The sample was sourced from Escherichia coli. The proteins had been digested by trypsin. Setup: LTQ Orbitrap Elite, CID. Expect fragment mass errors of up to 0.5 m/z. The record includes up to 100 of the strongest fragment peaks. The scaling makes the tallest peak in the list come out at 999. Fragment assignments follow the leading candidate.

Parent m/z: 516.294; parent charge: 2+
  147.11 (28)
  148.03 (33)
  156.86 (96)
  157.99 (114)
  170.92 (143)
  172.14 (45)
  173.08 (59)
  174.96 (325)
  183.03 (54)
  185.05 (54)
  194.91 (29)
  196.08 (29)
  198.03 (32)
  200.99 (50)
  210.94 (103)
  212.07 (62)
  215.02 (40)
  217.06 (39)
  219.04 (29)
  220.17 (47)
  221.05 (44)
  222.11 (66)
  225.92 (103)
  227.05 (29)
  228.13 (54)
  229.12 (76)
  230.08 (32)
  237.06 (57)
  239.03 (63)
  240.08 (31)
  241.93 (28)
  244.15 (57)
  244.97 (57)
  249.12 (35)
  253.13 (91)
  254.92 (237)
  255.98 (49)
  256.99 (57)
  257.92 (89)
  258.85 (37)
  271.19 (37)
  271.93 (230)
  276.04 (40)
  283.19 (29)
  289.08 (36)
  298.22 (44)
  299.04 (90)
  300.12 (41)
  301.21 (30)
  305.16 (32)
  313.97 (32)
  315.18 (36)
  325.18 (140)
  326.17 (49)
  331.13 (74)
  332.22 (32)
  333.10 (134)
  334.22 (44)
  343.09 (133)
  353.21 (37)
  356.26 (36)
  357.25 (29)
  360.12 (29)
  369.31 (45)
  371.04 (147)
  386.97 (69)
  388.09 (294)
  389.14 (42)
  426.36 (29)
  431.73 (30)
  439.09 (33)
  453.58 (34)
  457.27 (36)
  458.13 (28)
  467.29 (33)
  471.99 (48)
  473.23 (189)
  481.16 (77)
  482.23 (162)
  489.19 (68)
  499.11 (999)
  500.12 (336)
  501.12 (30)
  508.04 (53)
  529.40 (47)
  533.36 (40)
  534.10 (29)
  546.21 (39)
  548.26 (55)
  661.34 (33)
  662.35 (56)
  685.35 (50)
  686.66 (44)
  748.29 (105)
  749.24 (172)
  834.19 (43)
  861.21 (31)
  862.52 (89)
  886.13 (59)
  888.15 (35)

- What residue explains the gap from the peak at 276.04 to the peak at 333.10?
  Delta = 57.06; match: glycine (G) (residue mass 57.02).

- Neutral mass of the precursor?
  1030.573 Da, found by subtracting 1.00728 from the m/z and multiplying the difference by 2.

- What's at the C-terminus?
  Lysine (K).

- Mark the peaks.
  147.11 (y1); 170.92 (b2); 257.92 (y2-H2O or y5-H2O²⁺); 276.04 (y2); 333.10 (y3); 343.09 (a4); 371.04 (b4); 481.16 (b5-H2O); 482.23 (b5-NH3); 499.11 (b5); 500.12 (b5 13C); 748.29 (y7)

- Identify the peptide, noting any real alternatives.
  #1 VALSKAEGEK | 95%

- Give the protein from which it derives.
  Isoleucine--tRNA ligase (ileS, Q8XA49), residues 891 to 900.

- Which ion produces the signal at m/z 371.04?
  Ion: b4. m/z: 371.04. Corresponds to the first 4 residues (VALS), charge 1+.

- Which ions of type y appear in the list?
  y1, y2, y3 and y7.